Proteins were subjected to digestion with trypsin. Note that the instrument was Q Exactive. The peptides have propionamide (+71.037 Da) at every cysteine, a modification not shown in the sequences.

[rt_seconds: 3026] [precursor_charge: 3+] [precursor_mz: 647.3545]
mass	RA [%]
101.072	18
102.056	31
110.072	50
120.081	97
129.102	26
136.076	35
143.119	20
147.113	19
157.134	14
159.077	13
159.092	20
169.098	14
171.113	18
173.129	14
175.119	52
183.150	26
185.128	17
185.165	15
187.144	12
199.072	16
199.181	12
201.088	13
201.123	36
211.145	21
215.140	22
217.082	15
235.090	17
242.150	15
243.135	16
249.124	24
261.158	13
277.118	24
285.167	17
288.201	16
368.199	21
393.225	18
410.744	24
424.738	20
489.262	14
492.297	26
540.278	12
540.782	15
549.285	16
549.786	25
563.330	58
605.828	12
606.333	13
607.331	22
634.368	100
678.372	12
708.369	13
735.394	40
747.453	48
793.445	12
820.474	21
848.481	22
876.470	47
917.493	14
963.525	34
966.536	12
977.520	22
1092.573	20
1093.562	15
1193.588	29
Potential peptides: {"AGRPPQAGLESEIAAVFAR": "99%"}
Formula: C85H138N26O26
Monoisotopic mass: 1939.0276 Da
Mass error: +7.3 ppm
Residues the ladder does not order: A1-R3, P4-Q6, S11-E12, F17-A18
Peak annotations:
634.37: y6
120.08: immonium F
563.33: y5
175.12: y1
747.45: y7
735.39: b8
963.53: y9
102.06: immonium E
1193.59: b12
492.30: y4
215.14: int LE-CO
977.52: b10
848.48: b9
607.33: b6
368.20: b8²⁺
1092.57: y10
424.74: b9²⁺
143.12: int GL-CO
171.11: int GL
101.07: a2
393.23: y3
185.13: int IA
285.17: b3
199.07: int ES-H2O
243.14: int LE
242.15: int AGL
217.08: int ES
489.26: b10²⁺
157.13: int IA-CO
678.37: b7